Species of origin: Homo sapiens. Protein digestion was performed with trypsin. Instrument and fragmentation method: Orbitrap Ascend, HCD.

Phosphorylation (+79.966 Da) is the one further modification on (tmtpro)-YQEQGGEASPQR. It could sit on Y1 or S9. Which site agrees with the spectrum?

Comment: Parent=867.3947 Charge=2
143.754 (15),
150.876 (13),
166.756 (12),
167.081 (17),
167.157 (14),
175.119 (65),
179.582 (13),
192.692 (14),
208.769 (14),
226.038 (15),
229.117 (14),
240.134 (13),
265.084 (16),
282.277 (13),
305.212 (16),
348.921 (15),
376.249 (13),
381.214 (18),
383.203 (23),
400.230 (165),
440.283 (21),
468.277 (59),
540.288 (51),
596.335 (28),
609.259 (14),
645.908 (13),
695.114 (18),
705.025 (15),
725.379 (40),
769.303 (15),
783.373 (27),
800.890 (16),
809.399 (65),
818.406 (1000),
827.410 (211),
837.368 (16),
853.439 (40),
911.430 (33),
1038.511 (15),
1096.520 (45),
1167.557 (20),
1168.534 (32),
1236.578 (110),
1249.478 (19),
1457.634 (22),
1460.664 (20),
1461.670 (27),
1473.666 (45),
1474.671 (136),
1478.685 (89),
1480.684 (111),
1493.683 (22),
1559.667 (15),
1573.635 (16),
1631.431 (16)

The modification is located at S9, i.e. (tmtpro)-YQEQGGEAS(ph)PQR. Compatible with b1 at 468.277, b3 at 725.379 and b7 at 1096.520: S9. Not compatible: Y1.

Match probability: 99%
Interpreted peaks: y1 (175.119); whole tag (305.212); y3-17 (383.203); y3 (400.230); a1 (440.283); b1 (468.277); y5-98 (540.288); b2 (596.335); b3 (725.379); y8-98 (783.373); precursor-98^2+ (818.406); b4 (853.439); y9-98 (911.430); b7 (1096.520); b8 (1167.557); y11-98 (1168.534); b9-98 (1236.578); y11-17 (1249.478); b11 (1559.667)